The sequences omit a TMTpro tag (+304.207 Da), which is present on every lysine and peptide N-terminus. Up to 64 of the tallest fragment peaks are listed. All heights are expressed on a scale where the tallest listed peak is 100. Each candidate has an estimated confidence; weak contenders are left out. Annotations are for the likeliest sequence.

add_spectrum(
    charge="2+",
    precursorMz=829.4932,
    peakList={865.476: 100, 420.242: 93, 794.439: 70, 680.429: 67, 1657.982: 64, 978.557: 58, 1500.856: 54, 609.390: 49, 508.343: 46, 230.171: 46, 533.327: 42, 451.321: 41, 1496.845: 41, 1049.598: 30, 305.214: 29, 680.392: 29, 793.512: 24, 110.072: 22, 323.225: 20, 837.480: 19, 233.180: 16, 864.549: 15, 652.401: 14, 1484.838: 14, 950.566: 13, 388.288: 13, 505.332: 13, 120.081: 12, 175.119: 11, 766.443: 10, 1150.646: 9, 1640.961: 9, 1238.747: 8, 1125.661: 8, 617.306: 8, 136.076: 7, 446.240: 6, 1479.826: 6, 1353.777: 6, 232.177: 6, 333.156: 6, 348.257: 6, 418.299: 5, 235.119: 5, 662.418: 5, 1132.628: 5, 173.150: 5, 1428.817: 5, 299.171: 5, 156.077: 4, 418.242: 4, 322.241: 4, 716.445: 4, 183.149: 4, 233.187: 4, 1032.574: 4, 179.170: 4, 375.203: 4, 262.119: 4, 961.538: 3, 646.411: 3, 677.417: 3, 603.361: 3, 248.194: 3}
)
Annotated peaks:
865.476	b5
420.242	b1
794.439	b4
680.429	y4
1657.982	p
978.557	b6
609.390	y3
508.343	y2
533.327	b2
451.321	y1
1049.598	b7
305.214	intact tag
680.392	b3
793.512	y5
837.480	a5
864.549	y6
652.401	a3
950.566	a6
505.332	a2
120.081	F immonium
766.443	a4
1150.646	b8
1238.747	y9
1125.661	y8
446.240	int(LFNA)
333.156	int(FNA)
662.418	y4-18
1132.628	b8-18
299.171	int(NAI)
1032.574	b7-17
375.203	int(LFN)
262.119	int(FN)
961.538	b6-17
Potential peptides: {"DLFNAIATGK": "99%"}
Molecular formula: C63[13C]14H126N14[15N]4O21; Calculated mass: 1656.9696 Da; Mass error: +1.4 ppm; Matched intensity: 72%; Residues whose order the peaks leave open: none

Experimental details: Material from Homo sapiens was analysed. Protein digestion was performed with trypsin. Measured on Q Exactive HF-X. The peak lists were processed by MaxQuant, which moves fragments of known charge to their 1+ m/z.